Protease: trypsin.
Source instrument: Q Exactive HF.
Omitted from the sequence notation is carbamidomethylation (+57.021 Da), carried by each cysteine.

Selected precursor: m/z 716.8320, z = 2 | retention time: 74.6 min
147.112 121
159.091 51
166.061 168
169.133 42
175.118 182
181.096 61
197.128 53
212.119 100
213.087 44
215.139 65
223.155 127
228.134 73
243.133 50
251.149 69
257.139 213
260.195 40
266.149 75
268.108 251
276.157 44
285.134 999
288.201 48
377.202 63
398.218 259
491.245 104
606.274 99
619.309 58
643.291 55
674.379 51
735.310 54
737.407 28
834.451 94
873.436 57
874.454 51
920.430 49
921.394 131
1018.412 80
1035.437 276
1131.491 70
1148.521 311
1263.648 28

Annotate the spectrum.
147.112	y1
276.157	y2
377.202	y3
491.245	y4
606.274	y5
735.310	y6
921.394	y7
1035.437	y8
1148.521	y9
643.291	y10²⁺
285.134	b2
398.218	b3
1018.412	y8-NH3
1131.491	y9-NH3
257.139	a2
223.155	internal HI-CO
228.134	internal IN
251.149	internal HI
159.091	W immonium

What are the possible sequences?
FHINWEDNTEK
Match confidence: 99%

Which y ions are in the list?
y1, y2, y3, y4, y5, y6, y7, y8, y9 and y10.

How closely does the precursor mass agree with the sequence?
The mass error is +5.3 ppm, as the calculated m/z is 716.8282.

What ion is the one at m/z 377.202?
That's y3 at m/z 377.202, in other words the last 3 residues (TEK), charge 1+.

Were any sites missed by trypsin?
Zero missed sites.